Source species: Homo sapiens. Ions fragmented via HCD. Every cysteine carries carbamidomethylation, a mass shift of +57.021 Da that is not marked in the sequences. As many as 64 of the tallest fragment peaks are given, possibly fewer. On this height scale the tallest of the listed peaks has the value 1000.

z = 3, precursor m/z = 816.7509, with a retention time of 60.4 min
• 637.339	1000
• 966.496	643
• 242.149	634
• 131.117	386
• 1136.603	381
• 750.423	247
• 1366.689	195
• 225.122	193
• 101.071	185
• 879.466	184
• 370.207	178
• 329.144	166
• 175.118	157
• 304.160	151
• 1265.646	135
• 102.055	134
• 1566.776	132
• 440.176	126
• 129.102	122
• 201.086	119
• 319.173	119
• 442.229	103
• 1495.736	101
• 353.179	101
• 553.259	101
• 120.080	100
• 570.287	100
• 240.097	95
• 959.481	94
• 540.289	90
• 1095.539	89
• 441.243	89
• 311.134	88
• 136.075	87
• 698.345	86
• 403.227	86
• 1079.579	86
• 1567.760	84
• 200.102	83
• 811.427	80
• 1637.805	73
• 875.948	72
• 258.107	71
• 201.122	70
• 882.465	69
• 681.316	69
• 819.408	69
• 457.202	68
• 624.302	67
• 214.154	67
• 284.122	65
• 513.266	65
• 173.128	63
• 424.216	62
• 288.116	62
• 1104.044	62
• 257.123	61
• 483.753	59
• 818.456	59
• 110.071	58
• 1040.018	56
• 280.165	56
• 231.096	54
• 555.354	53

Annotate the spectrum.
101.071 Imm-Q
102.055 Imm-E
110.071 Imm-H
173.128 internal IS-CO
175.118 y1+
200.102 internal QA
201.086 internal AE
201.122 internal IS
214.154 a2+
225.122 b2-NH3+
231.096 internal ET
240.097 internal EQ-H2O
242.149 b2+
257.123 internal QQ
258.107 internal EQ
288.116 internal TEG
304.160 y2+
311.134 internal QAE-H2O
319.173 y5++
329.144 internal QAE
353.179 b3-NH3+
370.207 b3+
403.227 y3+
424.216 b4-NH3+
441.243 b4+
442.229 internal AEQL
457.202 internal QQAE
483.753 y8++
540.289 y4+
553.259 b5-NH3+
570.287 b5+
637.339 y5+
681.316 b6-NH3+
698.345 b6+
750.423 y6+
811.427 b7+
819.408 y15++
875.948 y16++
879.466 y7+
882.465 b8+
966.496 y8+
1040.018 y19++
1079.579 y9+
1095.539 y20-NH3++
1104.044 y20++
1136.603 y10+
1265.646 y11+
1366.689 y12+
1495.736 y13+
1566.776 y14+
1637.805 y15+

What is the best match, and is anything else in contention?
LQQAEQLAAETEGISELPHVER - very strong